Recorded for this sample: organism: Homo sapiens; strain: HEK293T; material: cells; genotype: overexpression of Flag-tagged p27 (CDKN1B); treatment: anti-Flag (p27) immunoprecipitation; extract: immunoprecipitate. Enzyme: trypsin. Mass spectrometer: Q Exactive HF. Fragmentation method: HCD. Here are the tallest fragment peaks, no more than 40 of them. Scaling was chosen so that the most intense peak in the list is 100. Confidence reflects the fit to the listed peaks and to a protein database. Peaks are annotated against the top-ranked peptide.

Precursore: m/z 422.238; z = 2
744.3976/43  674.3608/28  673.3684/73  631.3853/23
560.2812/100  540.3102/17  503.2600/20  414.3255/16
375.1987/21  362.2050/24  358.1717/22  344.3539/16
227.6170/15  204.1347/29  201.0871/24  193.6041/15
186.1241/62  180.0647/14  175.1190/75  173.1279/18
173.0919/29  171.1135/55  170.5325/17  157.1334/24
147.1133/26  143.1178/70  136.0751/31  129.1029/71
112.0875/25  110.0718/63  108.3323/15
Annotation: y1 = 175.1190 | y3 = 375.1987 | y4 = 503.2600 | y5 = 560.2812 | y6 = 673.3684 | y7 = 744.3976 | b2 = 171.1135 | b6 = 540.3102 | y3-NH3 = 358.1717 | a2 = 143.1178 | AE-CO internal = 173.0919 | AE internal = 201.0871 | R-NH3 immonium = 112.0875
Best match: VAIGQAER (secure)
Intensity explained: 53%
Backbone bonds with an ion: 7 of 7
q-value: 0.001
Order taken from the database: none